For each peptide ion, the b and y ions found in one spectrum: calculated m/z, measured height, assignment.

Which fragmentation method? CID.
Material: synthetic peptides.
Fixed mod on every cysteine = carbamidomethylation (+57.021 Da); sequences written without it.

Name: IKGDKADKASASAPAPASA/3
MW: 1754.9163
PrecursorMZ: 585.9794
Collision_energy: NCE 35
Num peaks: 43
177.087 2 y2
207.621 1 b4++
242.186 1 b2
248.124 1 y3
299.208 1 b3
307.187 1 b6++
345.177 10 y4
364.701 1 b7++
414.235 1 b4
416.214 1 y5
428.748 1 b8++
464.267 1 b9++
507.783 1 b10++
513.267 2 y6
542.330 1 b5
543.301 2 b11++
572.286 1 y13++
586.817 1 b12++
607.804 1 y14++
613.367 1 b6
622.336 8 b13++
670.862 1 b14++
671.336 1 y8
671.852 1 y15++
706.381 100 b15++
728.394 1 b7
729.365 1 y16++
742.373 1 y9
754.907 3 b16++
757.876 2 y17++
790.426 33 b17++
829.405 1 y10
833.942 6 b18++
856.489 1 b8
900.442 1 y11
927.526 1 b9
1014.558 1 b10
1028.537 1 y12
1085.595 1 b11
1172.627 1 b12
1243.664 1 b13
1340.717 1 b14
1342.696 1 y15

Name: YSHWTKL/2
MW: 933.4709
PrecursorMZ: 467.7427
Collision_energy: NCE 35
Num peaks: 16
132.102 1 y1
251.103 6 b2
260.197 6 y2
274.166 1 y4++
338.148 1 b5++
342.695 97 y5++
361.245 9 y3
386.211 17 y6++
388.162 14 b3
402.195 100 b6++
547.324 35 y4
574.241 7 b4
675.289 17 b5
684.383 19 y5
771.415 6 y6
803.383 7 b6

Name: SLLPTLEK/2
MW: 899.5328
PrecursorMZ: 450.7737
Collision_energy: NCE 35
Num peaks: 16
147.113 1 y1
201.123 50 b2
276.155 1 y2
294.174 1 y5++
314.207 38 b3
350.716 16 y6++
389.239 1 y3
407.258 1 y7++
411.260 1 b4
490.287 1 y4
512.308 1 b5
587.340 100 y5
625.392 1 b6
700.424 99 y6
754.435 1 b7
813.508 1 y7

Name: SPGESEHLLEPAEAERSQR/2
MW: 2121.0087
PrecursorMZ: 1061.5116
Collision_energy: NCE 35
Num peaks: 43
303.178 1 y2
371.156 1 b4
390.210 3 y3
458.188 1 b5
522.265 1 y9++
540.254 1 b10++
546.311 5 y4
587.231 1 b6
624.299 1 b12++
643.328 1 y11++
675.353 1 y5
699.870 1 y12++
724.290 3 b7
724.339 3 b14++
746.390 9 y6
768.400 36 y13++
832.921 3 y14++
837.374 8 b8
875.433 1 y7
876.437 27 y15++
910.427 1 b17++
940.958 9 y16++
946.470 1 y8
950.458 7 b9
969.469 100 y17++
974.456 3 b18++
1017.996 3 y18++
1043.523 35 y9
1079.500 21 b10
1172.565 3 y10
1176.553 1 b11
1247.590 1 b12
1285.650 4 y11
1376.633 7 b13
1398.734 2 y12
1447.670 1 b14
1535.792 2 y13
1576.713 5 b15
1664.835 1 y14
1732.814 1 b16
1751.867 1 y15
1819.846 1 b17
1947.904 3 b18

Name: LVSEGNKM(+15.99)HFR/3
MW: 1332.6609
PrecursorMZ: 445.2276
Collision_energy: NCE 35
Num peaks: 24
175.119 1 y1
213.160 9 b2
230.127 1 y3++
300.192 1 b3
303.644 1 y4++
322.187 1 y2
364.701 1 b7++
367.692 1 y5++
429.234 1 b4
453.224 4 y7++
459.246 1 y3
486.256 1 b5
506.748 2 b9++
517.745 3 y8++
561.261 100 y9++
580.282 1 b10++
600.299 1 b6
606.282 1 y4
610.796 14 y10++
728.394 1 b7
734.377 1 y5
848.420 1 y6
875.429 1 b8
905.441 1 y7

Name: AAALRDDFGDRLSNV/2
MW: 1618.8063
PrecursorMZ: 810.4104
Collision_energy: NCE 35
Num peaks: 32
232.129 1 y2
319.161 1 y3
327.203 1 b4
357.182 1 b7++
432.245 1 y4
454.235 1 y8++
459.227 1 b9++
483.304 6 b5
516.741 1 b10++
569.262 1 y10++
588.346 49 y5
594.791 15 b11++
598.331 28 b6
647.313 2 y11++
651.333 3 b12++
694.849 3 b13++
703.373 9 y6
703.855 9 y12++
713.358 100 b7
739.373 3 y13++
774.892 2 y14++
860.426 5 b8
907.463 90 y8
917.448 3 b9
1022.490 27 y9
1032.474 60 b10
1137.517 12 y10
1188.576 1 b11
1293.618 1 y11
1301.660 1 b12
1388.692 1 b13
1406.702 1 y12